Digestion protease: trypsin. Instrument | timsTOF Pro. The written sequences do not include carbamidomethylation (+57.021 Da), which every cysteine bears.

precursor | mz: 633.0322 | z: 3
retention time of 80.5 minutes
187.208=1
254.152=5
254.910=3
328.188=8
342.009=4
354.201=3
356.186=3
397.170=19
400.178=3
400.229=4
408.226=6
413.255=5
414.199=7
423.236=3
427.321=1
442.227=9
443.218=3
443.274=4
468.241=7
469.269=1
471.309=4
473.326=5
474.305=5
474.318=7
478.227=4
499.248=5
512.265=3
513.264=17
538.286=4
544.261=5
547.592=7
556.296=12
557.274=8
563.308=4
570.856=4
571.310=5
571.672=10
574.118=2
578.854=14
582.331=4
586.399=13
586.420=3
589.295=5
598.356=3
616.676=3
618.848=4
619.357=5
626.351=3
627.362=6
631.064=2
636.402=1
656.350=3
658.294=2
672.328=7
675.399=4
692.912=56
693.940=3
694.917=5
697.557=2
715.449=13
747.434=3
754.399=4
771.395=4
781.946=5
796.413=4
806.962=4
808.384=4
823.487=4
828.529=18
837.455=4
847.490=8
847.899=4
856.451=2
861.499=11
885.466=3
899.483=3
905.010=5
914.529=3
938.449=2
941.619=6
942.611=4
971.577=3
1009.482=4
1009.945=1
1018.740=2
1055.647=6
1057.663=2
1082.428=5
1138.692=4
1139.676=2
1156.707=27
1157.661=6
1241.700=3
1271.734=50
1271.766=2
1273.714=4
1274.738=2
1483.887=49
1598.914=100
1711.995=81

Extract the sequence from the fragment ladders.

A neutral mass of 1896.075 Da follows from the precursor at m/z 633.0322 with charge 3+.

y series read C-terminus first; origin at water plus a proton (19.018):
y ion 473.326: +454.308 = a gap, left open
y ion 586.399: +113.073 = L/I
y ion 715.449: +129.050 = E
y ion 828.529: +113.080 = L/I
y ion 941.619: +113.090 = L/I
y ion 1055.647: +114.028 = N
y ion 1156.707: +101.060 = T
y ion 1271.734: +115.027 = D
y ion 1483.887: +212.153 = tentatively L/I + V, order unknown
y ion 1598.914: +115.027 = D
y ion 1711.995: +113.081 = L/I
The last y ion falls 185.09 short of MH+, which corresponds to tentatively A + N, or G + Q, order unknown

Reading the b ions from the N-terminus, with a proton (1.007) as the start:
b ion 414.199: +413.192 = a gap, left open
b ion 513.264: +99.065 = V
b ion 626.351: +113.087 = L/I

These steps get as far as (185.09 Da)LDVLDTNLLEL(454.308 Da), leaving the gaps open. L is written for L/I.

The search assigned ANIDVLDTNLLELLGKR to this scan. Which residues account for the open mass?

AN weighs 185.080, for the gap of 185.09.
LGKR weighs 454.302, for the gap of 454.308.
Its calculated mass is 1896.068 Da, and the precursor gives 1896.075.

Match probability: 0.99
Labelled peaks:
  473.33 y4
  586.40 y5
  715.45 y6
  828.53 y7
  941.62 y8
  471.31 y8 2+
  1055.65 y9
  1156.71 y10
  578.85 y10 2+
  1271.73 y11
  692.91 y12 2+
  1483.89 y13
  1598.91 y14
  1712.00 y15
  414.20 b4
  513.26 b5
  626.35 b6
  1138.69 y10-H2O
  1139.68 y10-NH3
  847.49 y15-H2O 2+
  905.01 y16-NH3 2+
  397.17 b4-NH3
  938.45 b9-H2O
  598.36 a6
  627.36 parent-NH3 3+
  328.19 IDV internal
  442.23 NIDV internal